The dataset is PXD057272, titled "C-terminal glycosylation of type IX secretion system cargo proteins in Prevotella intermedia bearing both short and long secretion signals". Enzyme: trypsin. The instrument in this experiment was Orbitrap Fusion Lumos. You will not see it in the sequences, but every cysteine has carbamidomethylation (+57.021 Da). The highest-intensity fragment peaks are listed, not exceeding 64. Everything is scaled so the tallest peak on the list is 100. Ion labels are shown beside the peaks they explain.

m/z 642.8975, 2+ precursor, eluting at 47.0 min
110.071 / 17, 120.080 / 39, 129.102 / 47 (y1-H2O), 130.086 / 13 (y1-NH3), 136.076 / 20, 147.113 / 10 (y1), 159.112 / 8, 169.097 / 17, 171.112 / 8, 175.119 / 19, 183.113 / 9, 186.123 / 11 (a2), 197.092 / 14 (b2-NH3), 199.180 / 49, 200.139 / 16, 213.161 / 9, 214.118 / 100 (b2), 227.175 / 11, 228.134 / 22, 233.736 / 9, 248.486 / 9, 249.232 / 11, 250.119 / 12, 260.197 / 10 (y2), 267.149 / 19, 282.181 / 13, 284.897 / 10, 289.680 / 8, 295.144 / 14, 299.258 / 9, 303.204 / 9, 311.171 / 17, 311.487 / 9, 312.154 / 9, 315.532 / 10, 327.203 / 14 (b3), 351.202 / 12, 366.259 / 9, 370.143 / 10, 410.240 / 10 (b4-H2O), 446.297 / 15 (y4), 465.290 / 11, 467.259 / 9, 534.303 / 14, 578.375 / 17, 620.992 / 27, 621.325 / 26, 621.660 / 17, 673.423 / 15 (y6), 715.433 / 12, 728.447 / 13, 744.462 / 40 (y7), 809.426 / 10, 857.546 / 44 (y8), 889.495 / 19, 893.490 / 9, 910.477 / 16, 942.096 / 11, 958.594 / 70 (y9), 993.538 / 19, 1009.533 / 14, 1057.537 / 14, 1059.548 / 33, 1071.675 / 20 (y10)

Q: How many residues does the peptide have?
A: 12 residues in total.

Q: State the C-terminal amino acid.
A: The residue is lysine (K).

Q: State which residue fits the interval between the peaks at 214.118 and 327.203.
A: The gap equals 113.085 and corresponds to leucine or isoleucine (L/I), which has a residue mass of 113.084.

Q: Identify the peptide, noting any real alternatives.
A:
  VNITLANLSVLK 0.99

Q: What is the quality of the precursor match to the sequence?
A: The m/z calculates to 642.8979, so the error is -0.7 ppm.

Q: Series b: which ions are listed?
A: b2 and b3.

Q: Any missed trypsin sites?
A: The peptide contains none.